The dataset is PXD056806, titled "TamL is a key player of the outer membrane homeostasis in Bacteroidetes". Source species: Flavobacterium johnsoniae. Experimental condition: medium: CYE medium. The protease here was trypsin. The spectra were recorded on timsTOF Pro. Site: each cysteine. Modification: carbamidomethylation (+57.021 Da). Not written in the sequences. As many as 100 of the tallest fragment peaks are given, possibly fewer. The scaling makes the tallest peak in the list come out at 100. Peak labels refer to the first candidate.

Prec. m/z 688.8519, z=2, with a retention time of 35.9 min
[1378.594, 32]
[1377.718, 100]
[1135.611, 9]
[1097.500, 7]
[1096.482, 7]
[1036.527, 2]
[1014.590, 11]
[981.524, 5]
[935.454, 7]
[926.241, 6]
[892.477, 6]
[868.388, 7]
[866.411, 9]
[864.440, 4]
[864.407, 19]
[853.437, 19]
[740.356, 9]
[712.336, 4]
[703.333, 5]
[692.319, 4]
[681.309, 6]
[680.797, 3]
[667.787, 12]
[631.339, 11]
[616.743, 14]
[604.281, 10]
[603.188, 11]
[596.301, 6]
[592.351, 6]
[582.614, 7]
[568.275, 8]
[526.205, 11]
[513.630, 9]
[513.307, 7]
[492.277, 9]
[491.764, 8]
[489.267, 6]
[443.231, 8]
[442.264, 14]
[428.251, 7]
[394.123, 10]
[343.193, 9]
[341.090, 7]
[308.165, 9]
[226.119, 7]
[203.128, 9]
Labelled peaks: {"489.267": "y4", "604.281": "y5", "864.407": "y7", "935.454": "y8", "631.339": "y11^2", "343.193": "b3", "442.264": "b4", "513.307": "b5", "226.119": "b2-H2O"}
Top hit: DKVVALM(ox)DDLNK (90%)
Mods: oxidation on M7
Formula: C58H101N15O21S
Theoretical neutral mass: 1375.7017 Da
Bond coverage: 6 of 11
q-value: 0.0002
Observed mass: 1375.689 Da
Order not shown by the fragments: K2-V3, L6-M7, D9-K12